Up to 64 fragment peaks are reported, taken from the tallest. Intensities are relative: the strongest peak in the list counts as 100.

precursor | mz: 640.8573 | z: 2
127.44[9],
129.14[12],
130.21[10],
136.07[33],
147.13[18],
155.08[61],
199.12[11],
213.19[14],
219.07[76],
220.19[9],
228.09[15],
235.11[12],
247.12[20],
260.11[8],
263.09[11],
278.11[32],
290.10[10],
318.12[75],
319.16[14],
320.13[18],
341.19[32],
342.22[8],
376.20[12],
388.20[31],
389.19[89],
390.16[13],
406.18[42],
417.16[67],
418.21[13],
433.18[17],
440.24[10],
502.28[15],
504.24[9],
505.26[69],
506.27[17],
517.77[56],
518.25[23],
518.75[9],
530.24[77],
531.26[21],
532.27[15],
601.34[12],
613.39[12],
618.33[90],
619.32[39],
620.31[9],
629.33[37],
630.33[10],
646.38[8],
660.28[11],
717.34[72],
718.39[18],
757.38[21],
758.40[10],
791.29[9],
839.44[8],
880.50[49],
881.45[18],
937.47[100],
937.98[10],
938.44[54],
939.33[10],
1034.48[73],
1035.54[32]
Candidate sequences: {"VFPGYVLVQMK": "near certain"}
Mass error: +0.1 ppm; Matched intensity: 50%; Bond coverage: 9 of 10; Source protein: Transcription termination/antitermination protein NusG (nusG, Q119S5); Protein positions: 87-97; Species: Trichodesmium erythraeum
Peak labels:
m/z 937.47: y8
m/z 618.33: y5
m/z 219.07: a2
m/z 1034.48: y9
m/z 717.34: y6
m/z 505.26: y4
m/z 517.77: y9++
m/z 880.50: y7
m/z 406.18: y3
m/z 619.32: y5 13C
m/z 136.07: imm(Y)
m/z 278.11: y2
m/z 1035.54: y9 13C
m/z 388.20: y3-H2O
m/z 247.12: b2
m/z 718.39: y6 13C
m/z 881.45: y7 13C
m/z 147.13: y1
m/z 506.27: y4 13C
m/z 601.34: y5-NH3
m/z 129.14: y1-H2O
m/z 260.11: y2-H2O

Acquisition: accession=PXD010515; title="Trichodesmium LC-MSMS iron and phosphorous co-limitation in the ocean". The specimen is from Trichodesmium erythraeum IMS101. Sample details: strain: IMS101. Protease: trypsin. What were the spectra measured on? Orbitrap Fusion. Low-resolution MS/MS; allow 0.5 m/z on fragment masses.